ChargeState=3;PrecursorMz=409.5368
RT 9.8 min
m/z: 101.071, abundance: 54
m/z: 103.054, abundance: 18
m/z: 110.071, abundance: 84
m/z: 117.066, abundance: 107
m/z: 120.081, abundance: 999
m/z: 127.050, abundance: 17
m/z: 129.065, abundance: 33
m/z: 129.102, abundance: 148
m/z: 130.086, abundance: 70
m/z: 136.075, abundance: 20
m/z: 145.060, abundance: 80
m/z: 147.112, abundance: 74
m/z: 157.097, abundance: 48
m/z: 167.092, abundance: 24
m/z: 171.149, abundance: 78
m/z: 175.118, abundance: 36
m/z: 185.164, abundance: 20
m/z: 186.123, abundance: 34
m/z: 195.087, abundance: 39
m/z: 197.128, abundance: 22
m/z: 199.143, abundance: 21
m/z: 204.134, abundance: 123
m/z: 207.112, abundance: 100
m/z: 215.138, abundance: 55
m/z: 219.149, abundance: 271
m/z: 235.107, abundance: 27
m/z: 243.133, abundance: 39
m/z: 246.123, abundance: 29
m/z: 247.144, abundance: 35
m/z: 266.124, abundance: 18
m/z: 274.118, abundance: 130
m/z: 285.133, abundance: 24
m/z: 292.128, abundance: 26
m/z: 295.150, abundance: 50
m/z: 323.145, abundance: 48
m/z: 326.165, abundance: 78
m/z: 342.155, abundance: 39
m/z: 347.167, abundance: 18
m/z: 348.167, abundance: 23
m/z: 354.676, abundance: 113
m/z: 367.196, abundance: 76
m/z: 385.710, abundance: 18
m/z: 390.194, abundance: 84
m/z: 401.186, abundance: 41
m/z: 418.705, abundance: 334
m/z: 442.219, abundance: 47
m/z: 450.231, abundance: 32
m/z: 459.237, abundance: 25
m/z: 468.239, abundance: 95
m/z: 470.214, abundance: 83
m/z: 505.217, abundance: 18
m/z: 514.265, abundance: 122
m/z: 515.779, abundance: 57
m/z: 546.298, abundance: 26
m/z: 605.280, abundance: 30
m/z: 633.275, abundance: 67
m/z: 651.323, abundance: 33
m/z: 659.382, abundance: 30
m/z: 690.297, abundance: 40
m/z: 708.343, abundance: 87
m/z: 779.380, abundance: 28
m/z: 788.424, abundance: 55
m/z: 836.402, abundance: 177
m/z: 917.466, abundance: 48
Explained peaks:
* 147.112 = y1+ +K
* 204.134 = y2+ +G
* 367.196 = y3+ +Y
* 514.265 = y4+ +F
* 651.323 = y5+ +H
* 326.165 = y5++
* 708.343 = y6+ +G
* 354.676 = y6++
* 779.380 = y7+ +A
* 390.194 = y7++
* 836.402 = y8+ +G
* 418.705 = y8++
* 468.239 = y9++ +V
* 145.060 = b2+ +GS
* 292.128 = b3+ +F
* 129.102 = y1-H2O+
* 130.086 = y1-NH3+
* 186.123 = y2-H2O+
* 127.050 = b2-H2O+
* 274.118 = b3-H2O+
* 348.167 = b8-H2O++
* 117.066 = a2+
* 101.071 = internal-GA-CO
* 129.065 = internal-GA
* 157.097 = internal-VG
* 167.092 = internal-GH-CO
* 195.087 = internal-GH
* 207.112 = internal-SF-CO
* 219.149 = internal-FV-CO
* 235.107 = internal-SF
* 247.144 = internal-FV
* 266.124 = internal-AGH
* 285.133 = internal-HF
* 323.145 = internal-GAGH
* 342.155 = internal-GHF
* 505.217 = internal-GHFY
* 110.071 = immonium H
* 120.081 = immonium F
* 136.075 = immonium Y
Possible peptides:
- GSFVGAGHFYGK | 99%
PTMs: none
Formula: C58H79N15O15
Monoisotopic mass: 1225.5880 Da
Mass error: +0.5 ppm
Bond coverage: 10 of 11
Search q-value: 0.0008
From protein: Probable methylmalonate-semialdehyde/malonate-semialdehyde dehydrogenase [acylating], mitochondrial (mmsdh, Q54I10)
Species: Dictyostelium discoideum
Observed mass: 1225.589 Da
Residues the ladder does not order: G1-S2

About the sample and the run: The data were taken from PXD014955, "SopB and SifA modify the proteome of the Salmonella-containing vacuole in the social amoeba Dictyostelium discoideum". Organisms in this study: Dictyostelium discoideum and Salmonella enterica subsp. enterica serovar Typhimurium str. 14028S. Experimental condition: fraction: gel slice 5. Peptides were generated by digestion with trypsin. Mass spectrometer: Q Exactive. Fragmentation method: HCD.